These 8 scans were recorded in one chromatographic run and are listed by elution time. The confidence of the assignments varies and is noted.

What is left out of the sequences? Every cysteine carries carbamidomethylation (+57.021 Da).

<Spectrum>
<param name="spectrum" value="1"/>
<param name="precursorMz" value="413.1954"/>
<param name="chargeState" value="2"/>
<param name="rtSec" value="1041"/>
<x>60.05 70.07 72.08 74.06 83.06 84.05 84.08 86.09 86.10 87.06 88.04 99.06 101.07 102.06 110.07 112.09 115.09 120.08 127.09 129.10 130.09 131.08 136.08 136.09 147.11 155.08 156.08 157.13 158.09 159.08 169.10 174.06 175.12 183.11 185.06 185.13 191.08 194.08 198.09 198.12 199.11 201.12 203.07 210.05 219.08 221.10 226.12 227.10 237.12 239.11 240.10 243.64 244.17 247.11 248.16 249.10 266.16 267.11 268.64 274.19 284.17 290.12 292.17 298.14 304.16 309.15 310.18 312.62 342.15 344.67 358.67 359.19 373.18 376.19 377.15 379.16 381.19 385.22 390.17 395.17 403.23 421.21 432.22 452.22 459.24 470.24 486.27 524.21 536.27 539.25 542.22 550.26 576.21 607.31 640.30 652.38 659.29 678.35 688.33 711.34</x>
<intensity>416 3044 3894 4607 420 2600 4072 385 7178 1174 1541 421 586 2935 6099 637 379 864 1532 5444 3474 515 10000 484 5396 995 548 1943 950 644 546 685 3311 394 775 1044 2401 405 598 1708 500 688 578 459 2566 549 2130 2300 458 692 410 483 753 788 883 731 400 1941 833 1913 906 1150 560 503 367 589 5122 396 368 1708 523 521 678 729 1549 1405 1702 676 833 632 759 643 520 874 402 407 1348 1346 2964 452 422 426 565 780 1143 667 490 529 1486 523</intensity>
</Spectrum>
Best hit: M[Oxidation]AAPEYK
Assignment confidence: secure
Lower-ranked matches: none
PTMs: oxidation on M1 | Molecular formula: C36H56N8O12S | Bonds covered: 5 of 6 | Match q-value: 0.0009 | Taxon: Caenorhabditis elegans
Ion assignments: immonium P at 70.07, immonium E-H2O at 84.05, immonium K-NH3 at 84.08, immonium E at 102.06, y1-H2O at 129.10, y1-NH3 at 130.09, immonium Y at 136.08, y1 at 147.11, b2-CH4SO at 155.08, a2 at 191.08, b2 at 219.08, b3-CH4SO at 226.12, y4²⁺ at 268.64, b3 at 290.12, y2-H2O at 292.17, APE internal at 298.14, y5²⁺ at 304.16, y2 at 310.18, precursor-CH4SO²⁺ at 381.19, PEY internal at 390.17, y3-H2O at 421.21, b5-CH4SO at 452.22, y4 at 536.27, y5 at 607.31, y6 at 678.35

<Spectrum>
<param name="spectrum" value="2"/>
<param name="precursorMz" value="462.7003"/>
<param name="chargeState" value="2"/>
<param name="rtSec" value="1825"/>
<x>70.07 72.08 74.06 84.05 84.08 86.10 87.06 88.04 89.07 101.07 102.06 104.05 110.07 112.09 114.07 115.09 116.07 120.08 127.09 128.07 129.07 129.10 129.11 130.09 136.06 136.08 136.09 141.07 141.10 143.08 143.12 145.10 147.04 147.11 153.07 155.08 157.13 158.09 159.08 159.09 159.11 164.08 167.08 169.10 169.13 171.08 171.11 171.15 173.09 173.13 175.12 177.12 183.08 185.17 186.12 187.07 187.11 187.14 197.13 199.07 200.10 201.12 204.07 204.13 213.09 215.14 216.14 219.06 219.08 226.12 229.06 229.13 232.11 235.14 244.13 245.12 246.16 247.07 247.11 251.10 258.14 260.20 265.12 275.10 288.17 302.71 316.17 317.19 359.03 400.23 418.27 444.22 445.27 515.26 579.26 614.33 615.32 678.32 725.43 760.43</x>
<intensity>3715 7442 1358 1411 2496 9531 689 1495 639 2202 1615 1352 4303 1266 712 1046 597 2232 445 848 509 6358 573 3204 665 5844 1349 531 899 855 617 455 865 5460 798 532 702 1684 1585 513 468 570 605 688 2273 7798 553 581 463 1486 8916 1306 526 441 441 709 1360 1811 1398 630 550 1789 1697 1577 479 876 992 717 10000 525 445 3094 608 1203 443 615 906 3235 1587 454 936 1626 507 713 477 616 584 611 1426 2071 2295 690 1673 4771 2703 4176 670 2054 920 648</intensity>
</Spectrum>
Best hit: DMVDM[Oxidation]AAR
Assignment confidence: favoured
Lower-ranked matches: none
Ion assignments: immonium V at 72.08, a1 at 88.04, immonium M at 104.05, immonium R-NH3 at 112.09, immonium R at 129.11, y1-NH3 at 158.09, y1 at 175.12, a2 at 219.08, b2-H2O at 229.06, y2-NH3 at 229.13, y2 at 246.16, b2 at 247.07, y3 at 317.19, y4-CH4SO at 400.23, y5-CH4SO at 515.26, y5 at 579.26, y6-CH4SO at 614.33, y6 at 678.32

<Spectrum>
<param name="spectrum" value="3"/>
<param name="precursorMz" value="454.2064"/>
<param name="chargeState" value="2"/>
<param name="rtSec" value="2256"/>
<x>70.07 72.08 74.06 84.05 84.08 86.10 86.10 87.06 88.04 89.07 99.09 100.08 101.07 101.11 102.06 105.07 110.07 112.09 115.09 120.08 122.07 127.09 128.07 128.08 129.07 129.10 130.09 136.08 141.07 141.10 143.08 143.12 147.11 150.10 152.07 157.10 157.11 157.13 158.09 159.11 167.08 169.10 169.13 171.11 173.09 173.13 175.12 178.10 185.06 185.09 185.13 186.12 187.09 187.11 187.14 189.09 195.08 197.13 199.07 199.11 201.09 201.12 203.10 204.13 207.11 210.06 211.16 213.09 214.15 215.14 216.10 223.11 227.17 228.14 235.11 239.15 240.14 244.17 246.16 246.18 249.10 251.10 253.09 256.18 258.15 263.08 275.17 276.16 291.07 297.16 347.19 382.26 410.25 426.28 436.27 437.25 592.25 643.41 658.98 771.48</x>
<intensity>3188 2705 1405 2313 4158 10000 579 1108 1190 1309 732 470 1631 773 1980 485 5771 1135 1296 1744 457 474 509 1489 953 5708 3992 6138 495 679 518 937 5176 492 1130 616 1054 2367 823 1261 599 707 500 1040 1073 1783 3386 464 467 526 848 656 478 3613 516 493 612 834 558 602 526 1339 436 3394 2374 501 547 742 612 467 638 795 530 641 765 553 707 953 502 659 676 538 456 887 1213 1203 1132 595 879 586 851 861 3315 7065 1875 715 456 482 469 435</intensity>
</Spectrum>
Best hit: unassigned

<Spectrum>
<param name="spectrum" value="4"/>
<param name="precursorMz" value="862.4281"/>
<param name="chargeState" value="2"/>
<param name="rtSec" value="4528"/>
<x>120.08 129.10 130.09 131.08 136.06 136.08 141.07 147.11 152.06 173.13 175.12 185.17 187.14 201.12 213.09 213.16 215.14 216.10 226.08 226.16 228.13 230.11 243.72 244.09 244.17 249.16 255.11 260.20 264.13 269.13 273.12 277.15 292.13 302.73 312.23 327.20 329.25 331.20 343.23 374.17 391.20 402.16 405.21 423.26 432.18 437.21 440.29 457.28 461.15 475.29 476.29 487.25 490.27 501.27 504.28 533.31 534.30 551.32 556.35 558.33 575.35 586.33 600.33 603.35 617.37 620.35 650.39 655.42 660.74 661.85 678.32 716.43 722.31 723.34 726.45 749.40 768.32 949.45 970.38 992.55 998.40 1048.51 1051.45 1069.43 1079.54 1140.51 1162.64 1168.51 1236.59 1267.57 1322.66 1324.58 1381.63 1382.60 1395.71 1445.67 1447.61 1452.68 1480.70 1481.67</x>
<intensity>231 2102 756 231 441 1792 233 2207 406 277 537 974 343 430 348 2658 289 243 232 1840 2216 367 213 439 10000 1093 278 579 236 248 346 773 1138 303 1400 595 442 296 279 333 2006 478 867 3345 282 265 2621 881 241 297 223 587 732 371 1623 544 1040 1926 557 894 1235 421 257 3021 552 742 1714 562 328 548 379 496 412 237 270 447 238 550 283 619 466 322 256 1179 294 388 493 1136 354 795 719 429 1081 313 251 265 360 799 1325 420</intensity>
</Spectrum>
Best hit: GTNECGIEHAVVGGVPK
Assignment confidence: secure
Lower-ranked matches: none
PTMs: only the fixed ones | Molecular formula: C72H118N22O25S | Bonds covered: 10 of 16 | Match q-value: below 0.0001 | Taxon: Caenorhabditis elegans
Ion assignments: y1-H2O at 129.10, y1-NH3 at 130.09, a2 at 131.08, b2-H2O at 141.07, y1 at 147.11, y2-H2O at 226.16, y2 at 244.17, b3-H2O at 255.11, b3 at 273.12, AVVG internal at 327.20, y3 at 343.23, a4 at 374.17, b4 at 402.16, GIEH internal at 437.21, y5 at 457.28, NECG internal at 461.15, y6 at 556.35, y7 at 655.42, y13²⁺ at 661.85, y8 at 726.45, y10 at 992.55, b9 at 998.40, b10 at 1069.43, a11 at 1140.51, b11 at 1168.51, b12 at 1267.57, b14 at 1381.63, b15 at 1480.70

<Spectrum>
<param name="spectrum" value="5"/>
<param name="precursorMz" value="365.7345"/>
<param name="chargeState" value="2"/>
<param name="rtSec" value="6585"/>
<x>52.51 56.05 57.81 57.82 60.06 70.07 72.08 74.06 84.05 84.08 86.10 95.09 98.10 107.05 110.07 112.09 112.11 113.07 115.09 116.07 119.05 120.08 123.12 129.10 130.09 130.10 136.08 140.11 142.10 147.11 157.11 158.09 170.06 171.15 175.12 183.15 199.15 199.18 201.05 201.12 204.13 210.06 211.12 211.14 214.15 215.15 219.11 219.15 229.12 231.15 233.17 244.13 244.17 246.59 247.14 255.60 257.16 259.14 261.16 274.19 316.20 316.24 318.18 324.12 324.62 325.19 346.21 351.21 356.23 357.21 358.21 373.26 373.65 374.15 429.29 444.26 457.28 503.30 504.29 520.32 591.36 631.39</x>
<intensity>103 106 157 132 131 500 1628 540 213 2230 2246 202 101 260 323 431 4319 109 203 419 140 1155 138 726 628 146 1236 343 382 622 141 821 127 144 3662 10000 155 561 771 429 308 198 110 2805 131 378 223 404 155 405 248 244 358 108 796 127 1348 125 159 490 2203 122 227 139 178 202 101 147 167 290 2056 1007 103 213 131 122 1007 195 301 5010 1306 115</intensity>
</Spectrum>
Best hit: no reliable match

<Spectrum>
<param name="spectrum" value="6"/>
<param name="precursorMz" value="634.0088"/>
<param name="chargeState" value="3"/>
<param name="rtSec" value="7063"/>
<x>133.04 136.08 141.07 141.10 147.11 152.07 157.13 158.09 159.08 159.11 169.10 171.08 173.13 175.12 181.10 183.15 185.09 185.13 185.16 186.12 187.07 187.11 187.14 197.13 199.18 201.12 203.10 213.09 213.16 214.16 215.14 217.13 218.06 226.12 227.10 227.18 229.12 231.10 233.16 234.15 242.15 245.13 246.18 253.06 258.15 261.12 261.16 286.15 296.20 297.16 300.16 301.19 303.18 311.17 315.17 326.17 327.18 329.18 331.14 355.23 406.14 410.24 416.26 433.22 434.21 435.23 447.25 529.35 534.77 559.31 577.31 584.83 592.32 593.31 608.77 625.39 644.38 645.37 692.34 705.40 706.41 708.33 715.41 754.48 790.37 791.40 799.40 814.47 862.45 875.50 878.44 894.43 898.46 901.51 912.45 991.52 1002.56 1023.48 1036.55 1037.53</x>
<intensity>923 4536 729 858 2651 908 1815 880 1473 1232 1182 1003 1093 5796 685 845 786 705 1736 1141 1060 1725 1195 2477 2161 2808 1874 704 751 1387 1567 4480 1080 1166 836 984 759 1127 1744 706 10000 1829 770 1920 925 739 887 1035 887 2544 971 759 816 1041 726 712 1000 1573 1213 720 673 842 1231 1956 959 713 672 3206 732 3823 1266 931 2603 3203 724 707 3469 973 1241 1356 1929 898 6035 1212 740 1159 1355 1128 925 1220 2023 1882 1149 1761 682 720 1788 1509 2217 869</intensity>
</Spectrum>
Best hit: unassigned

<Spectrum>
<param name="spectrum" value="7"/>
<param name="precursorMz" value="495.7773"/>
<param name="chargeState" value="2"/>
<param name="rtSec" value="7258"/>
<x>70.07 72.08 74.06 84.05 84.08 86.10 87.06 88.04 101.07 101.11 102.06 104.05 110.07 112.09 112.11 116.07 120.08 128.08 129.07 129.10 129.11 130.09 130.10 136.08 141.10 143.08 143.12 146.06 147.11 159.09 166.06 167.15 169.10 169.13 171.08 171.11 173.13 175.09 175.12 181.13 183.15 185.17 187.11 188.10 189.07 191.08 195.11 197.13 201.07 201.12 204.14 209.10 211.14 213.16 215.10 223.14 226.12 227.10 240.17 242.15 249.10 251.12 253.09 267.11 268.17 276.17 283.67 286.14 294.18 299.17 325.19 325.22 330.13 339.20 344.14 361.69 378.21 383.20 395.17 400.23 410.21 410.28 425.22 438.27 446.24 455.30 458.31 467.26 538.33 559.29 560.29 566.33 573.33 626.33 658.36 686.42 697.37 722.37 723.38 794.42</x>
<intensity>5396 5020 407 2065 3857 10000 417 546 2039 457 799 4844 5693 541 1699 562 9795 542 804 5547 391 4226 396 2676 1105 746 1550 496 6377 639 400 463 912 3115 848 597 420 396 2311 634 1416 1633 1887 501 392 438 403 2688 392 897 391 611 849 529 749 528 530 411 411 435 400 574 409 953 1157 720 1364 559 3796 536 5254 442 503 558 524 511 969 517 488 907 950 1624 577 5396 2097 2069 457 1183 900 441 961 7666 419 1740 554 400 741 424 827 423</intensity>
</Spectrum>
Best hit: no peptide assigned

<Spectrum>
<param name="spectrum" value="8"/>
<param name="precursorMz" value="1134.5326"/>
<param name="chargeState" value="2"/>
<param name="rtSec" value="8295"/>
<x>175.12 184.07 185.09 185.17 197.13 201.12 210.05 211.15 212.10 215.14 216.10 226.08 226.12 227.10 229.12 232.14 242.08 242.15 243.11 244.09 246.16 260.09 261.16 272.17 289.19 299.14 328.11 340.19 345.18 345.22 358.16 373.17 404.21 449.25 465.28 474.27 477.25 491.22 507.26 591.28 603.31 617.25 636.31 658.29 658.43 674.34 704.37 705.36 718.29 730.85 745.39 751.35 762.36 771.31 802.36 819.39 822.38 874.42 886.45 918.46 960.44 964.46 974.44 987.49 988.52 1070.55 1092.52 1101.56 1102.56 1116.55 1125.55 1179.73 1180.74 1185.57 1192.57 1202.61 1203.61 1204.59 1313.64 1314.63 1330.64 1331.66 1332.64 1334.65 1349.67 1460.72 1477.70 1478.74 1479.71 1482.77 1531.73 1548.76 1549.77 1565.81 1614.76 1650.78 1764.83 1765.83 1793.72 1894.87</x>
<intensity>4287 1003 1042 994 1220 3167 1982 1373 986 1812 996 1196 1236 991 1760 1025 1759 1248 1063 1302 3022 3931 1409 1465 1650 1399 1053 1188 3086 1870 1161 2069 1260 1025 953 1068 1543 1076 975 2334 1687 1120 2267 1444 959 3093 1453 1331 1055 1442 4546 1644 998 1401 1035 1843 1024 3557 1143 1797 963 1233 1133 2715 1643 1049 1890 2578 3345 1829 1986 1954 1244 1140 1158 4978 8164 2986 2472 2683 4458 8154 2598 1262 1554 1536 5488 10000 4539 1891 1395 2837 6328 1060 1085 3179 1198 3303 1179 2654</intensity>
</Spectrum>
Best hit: no confident match

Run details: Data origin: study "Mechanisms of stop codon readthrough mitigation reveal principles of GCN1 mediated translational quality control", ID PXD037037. Organisms in this study: Caenorhabditis elegans and Homo sapiens. The protein sample was treated with trypsin for digestion. Spectra were recorded on Q Exactive HF using HCD fragmentation.